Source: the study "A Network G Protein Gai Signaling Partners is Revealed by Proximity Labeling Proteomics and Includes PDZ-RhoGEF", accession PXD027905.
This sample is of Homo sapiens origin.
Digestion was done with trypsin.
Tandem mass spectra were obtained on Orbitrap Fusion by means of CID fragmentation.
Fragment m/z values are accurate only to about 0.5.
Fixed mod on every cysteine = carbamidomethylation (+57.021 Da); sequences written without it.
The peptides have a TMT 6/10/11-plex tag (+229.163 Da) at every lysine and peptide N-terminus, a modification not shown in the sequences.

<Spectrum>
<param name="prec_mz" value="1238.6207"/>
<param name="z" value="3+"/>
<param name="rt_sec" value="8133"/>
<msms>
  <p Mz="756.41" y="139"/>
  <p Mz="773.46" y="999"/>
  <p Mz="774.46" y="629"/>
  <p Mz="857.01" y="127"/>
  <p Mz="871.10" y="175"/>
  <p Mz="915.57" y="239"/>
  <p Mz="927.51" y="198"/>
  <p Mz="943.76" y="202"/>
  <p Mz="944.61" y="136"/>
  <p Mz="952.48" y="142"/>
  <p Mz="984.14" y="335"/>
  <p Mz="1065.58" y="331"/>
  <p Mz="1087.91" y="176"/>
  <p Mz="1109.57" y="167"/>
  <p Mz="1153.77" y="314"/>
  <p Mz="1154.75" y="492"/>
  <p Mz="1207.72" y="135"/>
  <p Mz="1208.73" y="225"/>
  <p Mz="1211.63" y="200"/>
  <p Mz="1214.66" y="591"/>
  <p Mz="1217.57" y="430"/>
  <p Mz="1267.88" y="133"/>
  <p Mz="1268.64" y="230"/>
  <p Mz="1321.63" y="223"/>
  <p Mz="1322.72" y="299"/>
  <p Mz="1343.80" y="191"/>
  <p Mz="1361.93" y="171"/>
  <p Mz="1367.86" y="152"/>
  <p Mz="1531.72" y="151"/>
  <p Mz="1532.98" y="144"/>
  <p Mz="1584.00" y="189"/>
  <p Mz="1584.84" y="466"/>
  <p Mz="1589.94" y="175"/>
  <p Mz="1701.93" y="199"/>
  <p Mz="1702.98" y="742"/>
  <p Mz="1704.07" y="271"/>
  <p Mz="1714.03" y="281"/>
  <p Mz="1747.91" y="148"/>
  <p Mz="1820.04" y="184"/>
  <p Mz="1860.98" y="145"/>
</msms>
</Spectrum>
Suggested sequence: NM(+15.99)VVNQAQSCPEHIIYIQEPSDVVNSLDLR
Match confidence: strong, 90%
Mods: oxidation on M2
Chemical formula: C156[13C]4H258N43[15N]O53S2
Theoretical neutral mass: 3712.8392 Da
Precursor mass error: +0.3 ppm
Intensity explained: 32%
Backbone bonds with an ion: 9 of 29
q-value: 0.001
From protein: Integrin alpha-2 (ITGA2, P17301)
Species: Homo sapiens
Matched peaks: y11 1214.66, y14 1584.84, b9 1217.57, b15++ 984.14, b16++ 1065.58, b28++ 1714.03, y8 915.57, b14++ 927.51, y12 1343.80, b13++ 871.10, y15 1747.91, y16 1860.98